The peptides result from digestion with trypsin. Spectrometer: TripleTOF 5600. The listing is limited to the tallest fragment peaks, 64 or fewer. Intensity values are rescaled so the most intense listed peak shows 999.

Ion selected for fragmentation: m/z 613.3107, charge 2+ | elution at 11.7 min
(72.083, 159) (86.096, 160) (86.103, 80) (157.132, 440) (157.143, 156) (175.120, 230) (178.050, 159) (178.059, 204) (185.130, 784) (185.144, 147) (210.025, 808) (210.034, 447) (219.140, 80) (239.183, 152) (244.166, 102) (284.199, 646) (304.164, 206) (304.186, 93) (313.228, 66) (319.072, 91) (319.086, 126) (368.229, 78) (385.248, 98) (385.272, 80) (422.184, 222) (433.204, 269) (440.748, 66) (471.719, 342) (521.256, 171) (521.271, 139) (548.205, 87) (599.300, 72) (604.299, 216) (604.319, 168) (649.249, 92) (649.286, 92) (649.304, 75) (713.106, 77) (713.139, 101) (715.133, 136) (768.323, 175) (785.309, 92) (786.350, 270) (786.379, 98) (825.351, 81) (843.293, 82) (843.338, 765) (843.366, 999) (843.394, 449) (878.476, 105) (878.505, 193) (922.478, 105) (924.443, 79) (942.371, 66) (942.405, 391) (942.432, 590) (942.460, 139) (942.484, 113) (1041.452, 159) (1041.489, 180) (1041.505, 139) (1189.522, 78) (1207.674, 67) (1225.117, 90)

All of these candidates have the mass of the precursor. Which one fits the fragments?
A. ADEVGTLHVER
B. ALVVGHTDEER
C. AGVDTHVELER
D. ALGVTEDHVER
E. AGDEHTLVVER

B
Matched b and y ions: 3 for A, 14 for B, 3 for C, 6 for D and 3 for E.

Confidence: firm
Interpreted peaks: 843.366 -> y7 | 185.130 -> b2 | 284.199 -> b3 | 942.432 -> y8 | 157.132 -> a2 | 471.719 -> y8 2+ | 786.350 -> y6 | 433.204 -> y3 | 175.120 -> y1 | 422.184 -> y7 2+ | 604.299 -> precursor-H2O 2+ | 304.164 -> y2 | 1041.489 -> y9 | 768.323 -> y6-H2O | 521.256 -> y9 2+ | 86.096 -> immonium L/I | 72.083 -> immonium V | 922.478 -> b9 | 649.286 -> y5 | 825.351 -> y7-H2O